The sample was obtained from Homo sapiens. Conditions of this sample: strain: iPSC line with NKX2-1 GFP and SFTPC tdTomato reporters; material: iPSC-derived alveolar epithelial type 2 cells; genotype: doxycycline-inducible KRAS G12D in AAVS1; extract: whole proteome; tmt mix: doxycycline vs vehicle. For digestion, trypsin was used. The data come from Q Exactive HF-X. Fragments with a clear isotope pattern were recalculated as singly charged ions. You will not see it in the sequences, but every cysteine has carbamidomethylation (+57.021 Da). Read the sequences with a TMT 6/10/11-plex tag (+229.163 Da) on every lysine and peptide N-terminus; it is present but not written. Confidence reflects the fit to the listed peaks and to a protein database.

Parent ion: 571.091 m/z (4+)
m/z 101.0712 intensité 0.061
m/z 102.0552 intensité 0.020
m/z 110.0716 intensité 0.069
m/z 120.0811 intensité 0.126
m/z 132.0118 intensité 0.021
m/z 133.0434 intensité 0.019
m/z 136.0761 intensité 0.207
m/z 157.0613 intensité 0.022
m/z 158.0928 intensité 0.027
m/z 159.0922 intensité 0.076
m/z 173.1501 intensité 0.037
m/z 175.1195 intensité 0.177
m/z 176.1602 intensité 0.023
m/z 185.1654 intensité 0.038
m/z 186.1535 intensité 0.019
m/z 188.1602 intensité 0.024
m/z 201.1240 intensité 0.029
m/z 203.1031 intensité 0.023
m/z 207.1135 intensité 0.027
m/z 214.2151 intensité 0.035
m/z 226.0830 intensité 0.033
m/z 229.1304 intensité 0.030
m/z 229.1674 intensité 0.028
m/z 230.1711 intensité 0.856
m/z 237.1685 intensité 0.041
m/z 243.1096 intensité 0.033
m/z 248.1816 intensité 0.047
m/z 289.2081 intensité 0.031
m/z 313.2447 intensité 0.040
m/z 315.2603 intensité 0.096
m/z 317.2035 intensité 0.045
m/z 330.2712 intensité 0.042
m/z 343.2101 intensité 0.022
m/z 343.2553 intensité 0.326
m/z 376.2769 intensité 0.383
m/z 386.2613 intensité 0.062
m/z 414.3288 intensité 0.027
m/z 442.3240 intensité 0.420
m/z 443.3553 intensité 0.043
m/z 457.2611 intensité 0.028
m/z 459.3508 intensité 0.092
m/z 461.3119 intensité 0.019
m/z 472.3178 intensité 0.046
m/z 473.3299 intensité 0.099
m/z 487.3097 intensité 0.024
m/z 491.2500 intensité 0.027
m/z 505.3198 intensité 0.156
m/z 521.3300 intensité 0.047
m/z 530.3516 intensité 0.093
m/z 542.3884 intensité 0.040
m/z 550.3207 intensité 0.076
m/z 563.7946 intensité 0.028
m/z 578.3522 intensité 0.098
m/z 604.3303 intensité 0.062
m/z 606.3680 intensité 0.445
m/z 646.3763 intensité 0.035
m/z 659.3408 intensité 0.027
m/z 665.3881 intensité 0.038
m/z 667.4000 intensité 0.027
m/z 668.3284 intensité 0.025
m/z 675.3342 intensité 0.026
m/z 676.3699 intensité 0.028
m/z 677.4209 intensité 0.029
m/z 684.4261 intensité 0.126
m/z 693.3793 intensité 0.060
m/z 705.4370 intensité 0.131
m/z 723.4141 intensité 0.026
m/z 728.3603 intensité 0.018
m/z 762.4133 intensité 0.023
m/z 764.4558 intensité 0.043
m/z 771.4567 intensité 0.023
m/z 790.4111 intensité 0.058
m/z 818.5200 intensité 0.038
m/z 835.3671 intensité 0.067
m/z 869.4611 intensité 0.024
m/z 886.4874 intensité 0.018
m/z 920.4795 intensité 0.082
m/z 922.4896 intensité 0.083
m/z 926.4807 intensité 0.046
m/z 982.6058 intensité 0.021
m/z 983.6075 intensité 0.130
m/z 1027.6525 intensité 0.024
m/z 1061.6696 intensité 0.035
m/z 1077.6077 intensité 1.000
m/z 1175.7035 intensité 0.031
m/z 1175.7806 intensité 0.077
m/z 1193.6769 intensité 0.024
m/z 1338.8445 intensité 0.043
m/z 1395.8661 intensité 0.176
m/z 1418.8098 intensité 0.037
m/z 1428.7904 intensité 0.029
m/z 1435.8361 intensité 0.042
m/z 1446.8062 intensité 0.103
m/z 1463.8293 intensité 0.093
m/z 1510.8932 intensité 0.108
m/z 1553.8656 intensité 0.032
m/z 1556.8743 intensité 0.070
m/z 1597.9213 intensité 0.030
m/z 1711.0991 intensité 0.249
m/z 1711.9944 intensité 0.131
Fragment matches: 101.0712 (imm. Q), 102.0552 (imm. E), 136.0761 (imm. Y), 230.1711 (whole tag), 315.2603 (a1), 343.2553 (b1), 376.2769 (y1), 414.3288 (a2), 442.3240 (b2), 487.3097 (y2-18), 505.3198 (y2), 542.3884 (a3), 578.3522 (internal GYK), 606.3680 (y3), 667.4000 (b4-17), 684.4261 (b4), 693.3793 (internal N(deam)GYK), 705.4370 (y4), 723.4141 (b9-18^2), 771.4567 (b5), 818.5200 (y5), 869.4611 (b6-17), 886.4874 (b6), 926.4807 (b7-17), 1175.7806 (y6), 1338.8445 (y7), 1395.8661 (y8), 1435.8361 (a9), 1446.8062 (b9-17), 1463.8293 (b9), 1510.8932 (y9), 1597.9213 (y10)
Best hit: IVQNSN(deam)GYKIVTEK [firm, 99%]
Modifications: deamidation on N6
Chemical formula: C94[13C]12H176N21[15N]3O30
Monoisotopic mass: 2280.3298 Da
Backbone bonds with an ion: 12 of 13
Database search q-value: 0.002
Measured neutral mass: 2280.335 Da
Order not fixed by the main ion series: Q3-N4